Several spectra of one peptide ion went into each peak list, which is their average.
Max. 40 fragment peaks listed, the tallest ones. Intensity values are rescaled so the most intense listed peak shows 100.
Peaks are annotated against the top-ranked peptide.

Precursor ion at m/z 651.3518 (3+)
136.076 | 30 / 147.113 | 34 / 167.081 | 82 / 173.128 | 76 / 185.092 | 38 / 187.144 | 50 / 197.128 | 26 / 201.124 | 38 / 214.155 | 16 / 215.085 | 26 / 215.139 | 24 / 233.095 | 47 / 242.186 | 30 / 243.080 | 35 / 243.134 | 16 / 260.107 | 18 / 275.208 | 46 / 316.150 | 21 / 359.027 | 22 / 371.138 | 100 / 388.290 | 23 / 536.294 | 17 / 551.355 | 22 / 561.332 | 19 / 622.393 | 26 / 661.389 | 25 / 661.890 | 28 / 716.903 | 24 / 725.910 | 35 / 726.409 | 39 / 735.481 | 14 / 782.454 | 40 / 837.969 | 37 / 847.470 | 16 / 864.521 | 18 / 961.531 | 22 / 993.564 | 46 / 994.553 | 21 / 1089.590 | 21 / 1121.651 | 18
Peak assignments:
| m/z | ion |
|---|---|
| 147.113 | y1+ +K |
| 275.208 | y2+ +K |
| 388.290 | y3+ +L |
| 551.355 | y4+ +Y |
| 622.393 | y5+ +A |
| 735.481 | y6+ +L |
| 864.521 | y7+ +E |
| 993.564 | y8+ +E |
| 1121.651 | y9+ +K |
| 561.332 | y9++ |
| 661.389 | y11++ +SL |
| 725.910 | y12++ +E |
| 782.454 | y13++ +I |
| 716.903 | y12-H2O++ |
| 837.969 | y14-NH3++ |
| 243.080 | b2-H2O+ |
| 371.138 | b3-H2O+ |
| 233.095 | a2+ |
| 173.128 | SL-CO internal |
| 201.124 | SL internal |
| 215.139 | IE-CO internal |
| 242.186 | LK internal |
| 243.134 | IE internal |
| 260.107 | MQ internal |
| 136.076 | immonium Y |
| 661.890 | y11++ M+1 |
| 726.409 | y12++ M+1 |
| 994.553 | y8+ M+1 |
Best hit: EMQIESLKEELAYLKK
Posterior probability: 99%
Chemical formula: C87H146N20O28S
Intensity explained: 72%
Backbone bonds with an ion: 12 of 15
Protein: Keratin, type I cytoskeletal 14 (KRT14, P02533)
Location: 236-251
Residues the ladder does not order: E1-Q3, S6-L7

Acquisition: Sampled organism(s): Homo sapiens. Which fragmentation method? HCD.